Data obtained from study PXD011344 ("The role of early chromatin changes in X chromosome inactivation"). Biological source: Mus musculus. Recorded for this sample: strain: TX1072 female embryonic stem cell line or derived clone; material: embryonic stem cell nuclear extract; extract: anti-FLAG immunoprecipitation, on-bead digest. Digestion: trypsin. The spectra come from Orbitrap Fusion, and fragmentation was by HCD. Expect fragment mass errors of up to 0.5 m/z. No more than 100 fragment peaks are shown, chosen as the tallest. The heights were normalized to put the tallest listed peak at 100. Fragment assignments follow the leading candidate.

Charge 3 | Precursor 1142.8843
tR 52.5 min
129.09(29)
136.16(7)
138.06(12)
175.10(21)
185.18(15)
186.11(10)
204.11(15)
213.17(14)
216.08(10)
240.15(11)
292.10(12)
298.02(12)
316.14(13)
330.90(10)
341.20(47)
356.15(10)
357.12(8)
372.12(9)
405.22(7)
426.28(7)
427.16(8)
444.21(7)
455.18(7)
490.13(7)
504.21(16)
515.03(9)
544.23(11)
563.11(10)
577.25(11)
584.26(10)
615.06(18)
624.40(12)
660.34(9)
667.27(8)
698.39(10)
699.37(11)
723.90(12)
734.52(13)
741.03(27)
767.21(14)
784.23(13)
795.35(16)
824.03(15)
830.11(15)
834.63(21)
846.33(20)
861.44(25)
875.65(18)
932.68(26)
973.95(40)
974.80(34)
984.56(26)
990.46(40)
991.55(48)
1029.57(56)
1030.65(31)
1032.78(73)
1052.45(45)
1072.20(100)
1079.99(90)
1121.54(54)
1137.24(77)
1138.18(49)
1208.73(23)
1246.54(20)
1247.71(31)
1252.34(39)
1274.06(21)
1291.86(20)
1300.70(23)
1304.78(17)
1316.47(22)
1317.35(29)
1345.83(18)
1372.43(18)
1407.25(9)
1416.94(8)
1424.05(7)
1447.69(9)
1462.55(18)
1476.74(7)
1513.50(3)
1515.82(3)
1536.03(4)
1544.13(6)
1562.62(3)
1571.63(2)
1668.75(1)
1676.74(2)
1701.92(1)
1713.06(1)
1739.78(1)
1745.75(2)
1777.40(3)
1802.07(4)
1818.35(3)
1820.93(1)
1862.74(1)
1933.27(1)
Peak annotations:
  175.10 y1+
  698.39 y6+
  861.44 y7+
  990.46 y8+
  1247.71 y10+
  624.40 y10++
  1447.69 y12+
  846.33 y15++
  1079.99 y19++
  1208.73 y21++
  1252.34 y22++
  1316.47 y23++
  1462.55 y25++
  1544.13 y26++
  1029.57 y26+++
  1072.20 y27+++
  213.17 b2+
  341.20 b3+
  504.21 b4+
  667.27 b5+
  795.35 b6+
  1476.74 b12-H2O+
  185.18 a2+
  1137.24 prec-H2O+++
  136.16 Imm-Y
Putative peptide: VLQYYQESEKPEELGSVTVQ[Deamidated]KEYSSSFDR (prob. 0.85)
Mods: deamidation on Q20
Calculated monoisotopic mass: 3425.6151 Da
Precursor error: +4.7 ppm
Share of listed intensity explained: 40%
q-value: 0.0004
Observed mass: 3425.631 Da
Order taken from the database: V1-L2, E9-K10, P11-L14, G15-V17, T18-V19, Q20-K21, S24-D28